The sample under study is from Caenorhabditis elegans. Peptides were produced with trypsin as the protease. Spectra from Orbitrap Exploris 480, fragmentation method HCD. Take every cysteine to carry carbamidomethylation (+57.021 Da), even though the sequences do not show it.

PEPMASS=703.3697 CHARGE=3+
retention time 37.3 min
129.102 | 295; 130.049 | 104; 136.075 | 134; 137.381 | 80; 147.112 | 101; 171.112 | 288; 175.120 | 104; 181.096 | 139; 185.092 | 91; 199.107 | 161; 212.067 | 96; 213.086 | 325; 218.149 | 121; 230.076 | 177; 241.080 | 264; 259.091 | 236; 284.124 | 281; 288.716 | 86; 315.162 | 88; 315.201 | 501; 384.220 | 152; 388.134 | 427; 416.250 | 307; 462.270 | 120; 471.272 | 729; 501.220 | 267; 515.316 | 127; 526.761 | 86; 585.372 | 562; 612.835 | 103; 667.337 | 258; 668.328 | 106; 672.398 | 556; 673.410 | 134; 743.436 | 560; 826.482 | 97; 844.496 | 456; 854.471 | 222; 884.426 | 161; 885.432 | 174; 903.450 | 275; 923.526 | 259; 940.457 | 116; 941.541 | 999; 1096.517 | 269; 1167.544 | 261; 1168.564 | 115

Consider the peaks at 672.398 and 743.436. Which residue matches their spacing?
It works out to 71.038, which fits alanine (A) (residue mass 71.037).

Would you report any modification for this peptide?
Yes. Present: acetylation on the N-terminus.

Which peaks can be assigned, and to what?
941.541 [y9], 471.272 [y9(2+)], 585.372 [y5], 743.436 [y7], 672.398 [y6], 844.496 [y8], 388.134 [b3], 213.086 [int PD], 171.112 [int PT-CO], 284.124 [int APD], 1096.517 [b10], 501.220 [b4], 241.080 [b2-H2O], 1167.544 [b11], 923.526 [y9-H2O], 259.091 [b2], 885.432 [b8 M+1], 884.426 [b8], 199.107 [int PT], 181.096 [int PT-H2O], 462.270 [y9-H2O(2+)], 130.049 [b1], 175.120 [y1], 612.835 [y12(2+)], 826.482 [y8-H2O], 185.092 [int PS], 315.162 [b5(2+)]

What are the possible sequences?
[Acetyl]-SEEIKPSAPDAPTASPIVTR
Certainty: secure, 99%
Alternative assignments: nothing close

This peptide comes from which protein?
SGTA homodimerisation domain-containing protein (sgt-1, Q21746), residues 2 to 21.

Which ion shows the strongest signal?
mz=941.541; ion=y9; description=the last 9 residues (PTASPIVTR), charge 1+